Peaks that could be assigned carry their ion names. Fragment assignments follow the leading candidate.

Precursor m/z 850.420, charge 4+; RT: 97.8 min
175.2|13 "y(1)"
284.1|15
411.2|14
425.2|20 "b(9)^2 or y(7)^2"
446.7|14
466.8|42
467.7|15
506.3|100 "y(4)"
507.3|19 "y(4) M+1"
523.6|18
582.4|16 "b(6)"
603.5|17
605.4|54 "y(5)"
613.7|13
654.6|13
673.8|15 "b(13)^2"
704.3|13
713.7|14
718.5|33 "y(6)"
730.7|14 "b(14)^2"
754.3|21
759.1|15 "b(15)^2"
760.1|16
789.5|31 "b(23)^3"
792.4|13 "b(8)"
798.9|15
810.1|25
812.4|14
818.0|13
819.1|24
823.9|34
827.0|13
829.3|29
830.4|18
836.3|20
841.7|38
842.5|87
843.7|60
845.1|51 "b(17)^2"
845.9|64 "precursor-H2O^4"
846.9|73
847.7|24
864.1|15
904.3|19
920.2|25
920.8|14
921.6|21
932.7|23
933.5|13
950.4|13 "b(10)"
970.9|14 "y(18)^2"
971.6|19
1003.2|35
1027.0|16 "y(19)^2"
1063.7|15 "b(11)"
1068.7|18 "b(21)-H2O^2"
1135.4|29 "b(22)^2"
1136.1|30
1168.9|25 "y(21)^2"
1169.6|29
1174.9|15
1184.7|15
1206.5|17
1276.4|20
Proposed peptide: VHAC[Carbamidomethyl]GGPLGTLPWLGDGHPAC[Carbamidomethyl]DPIAMLVPAYR (firm)
Modified residues: carbamidomethylation on C4 and carbamidomethylation on C21
Molecular formula: C152H232N42O41S3
Calculated mass: 3397.6522 Da
Explained intensity: 37%
Bonds covered: 14 of 31
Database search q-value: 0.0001
Observed mass: 3397.651 Da

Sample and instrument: Species: Methylorubrum extorquens PA1. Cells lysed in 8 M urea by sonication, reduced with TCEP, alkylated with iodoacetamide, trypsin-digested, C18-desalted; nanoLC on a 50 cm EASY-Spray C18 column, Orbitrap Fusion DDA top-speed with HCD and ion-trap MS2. Proteins were proteolysed with trypsin. These are HCD spectra acquired on Orbitrap Fusion. Fragment m/z values are accurate only to about 0.5.